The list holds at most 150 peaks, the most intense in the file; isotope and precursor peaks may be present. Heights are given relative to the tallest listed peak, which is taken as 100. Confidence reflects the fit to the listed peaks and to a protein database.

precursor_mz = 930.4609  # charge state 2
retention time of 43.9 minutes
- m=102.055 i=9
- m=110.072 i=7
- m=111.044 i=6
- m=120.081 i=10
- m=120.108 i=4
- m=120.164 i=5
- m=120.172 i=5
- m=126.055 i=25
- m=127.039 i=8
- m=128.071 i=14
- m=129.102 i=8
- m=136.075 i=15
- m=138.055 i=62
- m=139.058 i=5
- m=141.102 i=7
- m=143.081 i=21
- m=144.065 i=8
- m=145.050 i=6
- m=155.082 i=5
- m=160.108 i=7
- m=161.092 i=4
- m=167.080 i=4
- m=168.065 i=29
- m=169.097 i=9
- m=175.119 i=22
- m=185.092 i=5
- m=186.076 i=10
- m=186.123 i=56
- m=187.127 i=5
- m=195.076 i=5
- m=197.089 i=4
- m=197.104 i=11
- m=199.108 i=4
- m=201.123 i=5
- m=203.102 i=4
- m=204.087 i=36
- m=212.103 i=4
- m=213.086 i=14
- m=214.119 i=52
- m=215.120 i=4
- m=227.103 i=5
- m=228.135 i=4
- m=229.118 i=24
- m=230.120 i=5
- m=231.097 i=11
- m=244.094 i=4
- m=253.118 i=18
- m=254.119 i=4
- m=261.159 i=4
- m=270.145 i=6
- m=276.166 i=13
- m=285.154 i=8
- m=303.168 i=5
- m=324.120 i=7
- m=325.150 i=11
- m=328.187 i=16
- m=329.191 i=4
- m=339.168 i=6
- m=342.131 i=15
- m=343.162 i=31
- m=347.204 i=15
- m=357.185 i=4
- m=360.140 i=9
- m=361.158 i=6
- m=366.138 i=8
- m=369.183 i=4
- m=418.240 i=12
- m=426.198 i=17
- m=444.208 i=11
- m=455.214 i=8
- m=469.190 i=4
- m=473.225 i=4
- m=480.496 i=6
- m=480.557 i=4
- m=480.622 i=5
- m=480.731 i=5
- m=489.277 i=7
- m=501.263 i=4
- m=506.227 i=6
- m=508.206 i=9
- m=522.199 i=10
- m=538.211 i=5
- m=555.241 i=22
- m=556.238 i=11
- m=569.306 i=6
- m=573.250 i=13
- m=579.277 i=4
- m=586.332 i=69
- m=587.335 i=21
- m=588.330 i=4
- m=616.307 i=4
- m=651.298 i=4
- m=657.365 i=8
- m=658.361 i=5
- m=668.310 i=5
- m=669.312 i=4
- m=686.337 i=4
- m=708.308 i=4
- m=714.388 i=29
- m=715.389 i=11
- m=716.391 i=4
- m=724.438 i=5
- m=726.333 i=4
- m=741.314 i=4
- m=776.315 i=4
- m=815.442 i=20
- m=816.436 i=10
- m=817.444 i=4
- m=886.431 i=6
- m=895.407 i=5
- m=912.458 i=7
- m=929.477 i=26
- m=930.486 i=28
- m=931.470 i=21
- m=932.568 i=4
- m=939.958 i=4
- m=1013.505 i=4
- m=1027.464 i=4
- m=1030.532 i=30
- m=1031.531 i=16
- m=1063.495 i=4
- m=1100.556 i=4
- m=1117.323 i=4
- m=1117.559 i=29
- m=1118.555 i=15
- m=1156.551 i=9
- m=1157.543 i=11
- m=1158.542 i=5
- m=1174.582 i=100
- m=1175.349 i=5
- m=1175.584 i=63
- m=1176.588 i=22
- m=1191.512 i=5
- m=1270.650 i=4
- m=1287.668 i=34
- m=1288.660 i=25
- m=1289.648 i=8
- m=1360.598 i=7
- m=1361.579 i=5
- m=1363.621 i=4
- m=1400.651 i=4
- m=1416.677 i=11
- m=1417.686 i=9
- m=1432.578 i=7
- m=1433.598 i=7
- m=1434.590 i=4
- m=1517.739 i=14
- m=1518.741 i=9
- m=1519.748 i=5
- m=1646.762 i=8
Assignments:
* 175.119 = y1
* 276.166 = y2
* 347.204 = y3
* 418.240 = y4
* 489.277 = y5
* 586.332 = y6
* 657.365 = y7
* 714.388 = y8
* 815.442 = y9
* 1030.532 = y11
* 1117.559 = y12
* 1174.582 = y13
* 1287.668 = y14
* 1517.739 = y16
* 214.119 = b2
* 343.162 = b3
* 444.208 = b4
* 573.250 = b5
* 686.337 = b6
* 329.191 = y3-H2O
* 569.306 = y6-NH3
* 912.458 = y10-NH3
* 1013.505 = y11-NH3
* 1157.543 = y13-NH3
* 579.277 = y13-NH3 2+
* 1270.650 = y14-NH3
* 197.089 = b2-NH3
* 325.150 = b3-H2O
* 426.198 = b4-H2O
* 555.241 = b5-H2O
* 726.333 = b7-NH3
* 1027.464 = b10-H2O
* 186.123 = a2
* 141.102 = AP-CO internal
* 143.081 = AA internal
* 169.097 = AP internal
* 201.123 = VE-CO internal
* 203.102 = ET-CO internal
* 213.086 = ET-H2O internal
* 229.118 = VE internal
* 231.097 = ET internal
* 342.131 = ETE-H2O internal
* 360.140 = ETE internal
* 473.225 = ETEL internal
* 102.055 = E immonium
* 187.127 = a2 iso1
* 215.120 = b2 iso1
* 230.120 = VE internal iso1
* 587.335 = y6 iso1
* 715.389 = y8 iso1
* 716.391 = y8 iso2
* 1031.531 = y11 iso1
* 1118.555 = y12 iso1
* 1158.542 = y13-NH3 iso1
* 1175.584 = y13 iso1
* 1176.588 = y13 iso2
* 1518.741 = y16 iso1
* 1519.748 = y16 iso2
Proposed sequence: NVETELGSTNTGAPAAATR, 99%
PTMs: none
Monoisotopic mass: 1858.9021 Da
Bonds covered: 16 of 18
Protein: Insulator su(Hw) mRNA adaptor, isoform B (Isha, A8DYK5)
Protein positions: 1141-1159
Taxon: Drosophila melanogaster
Precursor neutral mass: 1858.907 Da
Residues whose order the peaks leave open: N1-V2, T9-N10

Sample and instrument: The biological source of the sample is Drosophila melanogaster. Peptides were generated by digestion with trypsin. Precursors were fragmented using HCD; instrument: Q Exactive.